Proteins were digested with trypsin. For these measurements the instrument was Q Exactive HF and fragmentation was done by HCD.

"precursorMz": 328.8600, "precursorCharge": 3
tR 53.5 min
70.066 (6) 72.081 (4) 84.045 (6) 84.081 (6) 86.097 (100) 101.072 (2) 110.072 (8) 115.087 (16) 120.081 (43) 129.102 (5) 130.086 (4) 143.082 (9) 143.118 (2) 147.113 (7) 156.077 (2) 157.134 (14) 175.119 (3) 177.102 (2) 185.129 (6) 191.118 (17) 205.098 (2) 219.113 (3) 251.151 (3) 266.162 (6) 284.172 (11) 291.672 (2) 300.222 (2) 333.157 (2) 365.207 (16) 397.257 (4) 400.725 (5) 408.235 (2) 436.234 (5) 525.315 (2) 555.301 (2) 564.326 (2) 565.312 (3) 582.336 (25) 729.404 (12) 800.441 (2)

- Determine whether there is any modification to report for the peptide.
  No reportable modification.

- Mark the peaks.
  y1	147.11
y2	284.17
y3	397.26
y4	525.32
y5	582.34
y5 2+	291.67
y6	729.40
y6 2+	365.21
y7	800.44
y7 2+	400.73
b2	185.13
y1-H2O	129.10
y1-NH3	130.09
y2-H2O	266.16
y5-NH3	565.31
a2	157.13
internal-AA-CO	115.09
internal-AA	143.08
internal-FG-CO	177.10
internal-AF-CO	191.12
internal-FG	205.10
internal-AF	219.11
internal-LH	251.15
internal-FGQ	333.16
imm Q-NH3	84.05
imm K-NH3	84.08
imm L/I	86.10
imm Q	101.07
imm H	110.07
imm F	120.08

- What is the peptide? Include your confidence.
  LAAFGQLHK, secure, 99%

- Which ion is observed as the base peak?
  m/z 86.097 is due to imm L/I, that is, the immonium ion of leucine or isoleucine.

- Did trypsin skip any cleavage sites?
  No missed cleavages.

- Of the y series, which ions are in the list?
  y1, y2, y3, y4, y5, y6 and y7.